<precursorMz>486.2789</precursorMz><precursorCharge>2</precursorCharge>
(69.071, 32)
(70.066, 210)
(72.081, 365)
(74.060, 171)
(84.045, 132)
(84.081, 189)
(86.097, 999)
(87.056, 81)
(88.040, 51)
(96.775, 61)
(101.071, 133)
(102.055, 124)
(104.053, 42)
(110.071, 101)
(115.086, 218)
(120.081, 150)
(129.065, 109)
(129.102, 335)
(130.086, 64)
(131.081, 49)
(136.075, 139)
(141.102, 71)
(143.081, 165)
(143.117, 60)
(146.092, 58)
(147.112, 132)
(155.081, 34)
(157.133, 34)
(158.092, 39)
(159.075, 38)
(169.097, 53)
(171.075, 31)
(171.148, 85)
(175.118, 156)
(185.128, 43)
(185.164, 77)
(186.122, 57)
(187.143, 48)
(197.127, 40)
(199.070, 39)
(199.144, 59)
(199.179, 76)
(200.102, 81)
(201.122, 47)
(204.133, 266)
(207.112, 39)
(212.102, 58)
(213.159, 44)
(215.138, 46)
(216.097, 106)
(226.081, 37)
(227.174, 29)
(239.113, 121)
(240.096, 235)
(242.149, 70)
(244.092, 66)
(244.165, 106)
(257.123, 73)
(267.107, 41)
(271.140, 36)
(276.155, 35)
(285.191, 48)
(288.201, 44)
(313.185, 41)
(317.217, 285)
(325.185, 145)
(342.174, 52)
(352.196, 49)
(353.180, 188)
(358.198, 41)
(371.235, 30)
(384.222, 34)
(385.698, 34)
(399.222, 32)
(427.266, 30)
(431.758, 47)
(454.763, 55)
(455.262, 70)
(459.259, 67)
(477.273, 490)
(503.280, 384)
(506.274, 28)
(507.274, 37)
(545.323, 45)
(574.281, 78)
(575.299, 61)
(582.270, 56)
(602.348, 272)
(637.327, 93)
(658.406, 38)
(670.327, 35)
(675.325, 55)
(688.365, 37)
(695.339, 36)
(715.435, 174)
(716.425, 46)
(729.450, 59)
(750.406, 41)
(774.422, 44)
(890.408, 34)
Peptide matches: {"QQIVGELK(+57.02)": "very low", "QQIVGE(+57.02)LK": "very low"}
Peak labels, assuming the first: 86.10 is imm. L/I; 477.27 is precursor-H2O++; 503.28 is y4+; 72.08 is imm. V; 317.22 is y2+; 602.35 is y5+; 204.13 is y1+; 240.10 is b2-NH3+; 353.18 is b3-NH3+; 715.44 is y6+; 101.07 is a1+; 84.05 is imm. E-H2O; 102.06 is imm. E; 239.11 is b2-H2O+; 637.33 is b6-H2O+; 185.16 is internal-IV-CO; 257.12 is b2+; 242.15 is internal-QI; 186.12 is y1-H2O+; 352.20 is b3-H2O+; 213.16 is internal-IV; 750.41 is b7-H2O+; 399.22 is internal-IVGE

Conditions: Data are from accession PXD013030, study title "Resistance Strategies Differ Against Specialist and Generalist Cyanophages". Recorded for this sample: organism: Synechococcus; treatment: cyanophage infection. Digestion of the proteins employed trypsin. Acquisition details: instrument Q Exactive, fragmentation HCD.